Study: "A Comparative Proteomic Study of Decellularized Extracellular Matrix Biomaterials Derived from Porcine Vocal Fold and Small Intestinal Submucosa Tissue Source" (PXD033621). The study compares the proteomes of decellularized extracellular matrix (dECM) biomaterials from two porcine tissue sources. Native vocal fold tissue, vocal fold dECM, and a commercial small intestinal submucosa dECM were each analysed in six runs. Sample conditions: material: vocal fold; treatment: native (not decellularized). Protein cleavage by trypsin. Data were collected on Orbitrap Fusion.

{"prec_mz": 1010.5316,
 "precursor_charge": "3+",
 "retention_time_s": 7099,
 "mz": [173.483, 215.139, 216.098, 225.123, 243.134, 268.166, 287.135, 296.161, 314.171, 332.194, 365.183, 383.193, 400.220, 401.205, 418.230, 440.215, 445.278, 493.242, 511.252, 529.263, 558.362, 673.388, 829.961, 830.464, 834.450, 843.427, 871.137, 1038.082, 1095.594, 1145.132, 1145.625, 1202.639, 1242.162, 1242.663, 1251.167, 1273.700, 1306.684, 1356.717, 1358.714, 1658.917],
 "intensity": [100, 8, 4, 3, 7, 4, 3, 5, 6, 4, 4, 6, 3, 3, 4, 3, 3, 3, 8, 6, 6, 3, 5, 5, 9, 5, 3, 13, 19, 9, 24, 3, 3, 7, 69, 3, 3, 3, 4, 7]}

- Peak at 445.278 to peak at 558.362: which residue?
  The spacing comes out at 113.084. That corresponds to leucine or isoleucine (L/I), residue mass 113.084.

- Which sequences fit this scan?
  {"ELASQPDVDGFLVGGASLKPEFVDIINAK": "99%"}

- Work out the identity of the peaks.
  a2 215.139
SQ internal 216.098
b2-H2O 225.123
b2 243.134
ASQ internal 287.135
b3-H2O 296.161
b3 314.171
y3 332.194
b4-H2O 383.193
LASQ internal 400.220
b4 401.205
QPDV internal 440.215
y4 445.278
b5-H2O 511.252
b5 529.263
y5 558.362
y6 673.388
y16 2+ 829.961
y16 2+ isotope 830.464
y20 2+ 1038.082
y21 2+ 1095.594
y22 2+ 1145.132
y10 1145.625
y23 2+ 1202.639
y24-H2O 2+ 1242.162
y24-NH3 2+ 1242.663
y24 2+ 1251.167
y25-NH3 2+ 1306.684
y26 2+ 1358.714
y16 1658.917